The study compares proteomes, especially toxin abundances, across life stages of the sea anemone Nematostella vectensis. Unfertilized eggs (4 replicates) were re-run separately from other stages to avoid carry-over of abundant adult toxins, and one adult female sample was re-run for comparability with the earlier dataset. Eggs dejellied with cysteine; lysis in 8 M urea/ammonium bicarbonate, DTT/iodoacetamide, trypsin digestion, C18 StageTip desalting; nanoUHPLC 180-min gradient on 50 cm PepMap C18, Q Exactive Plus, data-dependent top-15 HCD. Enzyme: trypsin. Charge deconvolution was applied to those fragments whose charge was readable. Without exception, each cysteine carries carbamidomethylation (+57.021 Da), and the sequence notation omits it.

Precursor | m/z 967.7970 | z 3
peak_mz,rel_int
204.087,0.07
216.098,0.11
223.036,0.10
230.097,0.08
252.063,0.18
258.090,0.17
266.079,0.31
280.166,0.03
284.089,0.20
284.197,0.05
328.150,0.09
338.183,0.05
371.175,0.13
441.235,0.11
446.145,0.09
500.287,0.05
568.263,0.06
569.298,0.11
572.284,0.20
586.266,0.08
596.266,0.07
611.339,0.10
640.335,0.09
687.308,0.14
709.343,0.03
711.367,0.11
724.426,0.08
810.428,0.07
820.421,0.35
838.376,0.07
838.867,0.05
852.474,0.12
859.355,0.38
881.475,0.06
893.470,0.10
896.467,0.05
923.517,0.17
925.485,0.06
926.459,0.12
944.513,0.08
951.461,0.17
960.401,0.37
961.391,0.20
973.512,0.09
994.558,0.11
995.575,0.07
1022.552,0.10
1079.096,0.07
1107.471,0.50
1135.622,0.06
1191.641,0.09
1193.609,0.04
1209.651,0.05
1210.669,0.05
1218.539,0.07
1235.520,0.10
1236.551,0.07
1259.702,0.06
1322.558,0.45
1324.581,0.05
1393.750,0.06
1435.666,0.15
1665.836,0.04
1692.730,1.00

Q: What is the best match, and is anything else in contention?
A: VALPTELQAASQPCLSQFTGDDSFYR
Match probability: 99%
Could also be: none found

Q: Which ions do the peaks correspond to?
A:
338.183	y2
572.284	y4
687.308	y5
859.355	y7
960.401	y8
1107.471	y9
1235.520	y10
1322.558	y11
1435.666	y12
1692.730	y14
284.197	b3
611.339	b6
724.426	b7
852.474	b8
923.517	b9
994.558	b10
1209.651	b12
1191.641	b12-H2O
216.098	int. SQ
230.097	int. PC-CO
258.090	int. PC
328.150	int. PTE
371.175	int. PCL
441.235	int. LPTE
586.266	int. PCLSQ

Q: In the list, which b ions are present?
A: b3, b6, b7, b8, b9, b10 and b12.

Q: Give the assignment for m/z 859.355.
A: Peak m/z 859.355 -> y7: the last 7 residues (GDDSFYR), charge 1+.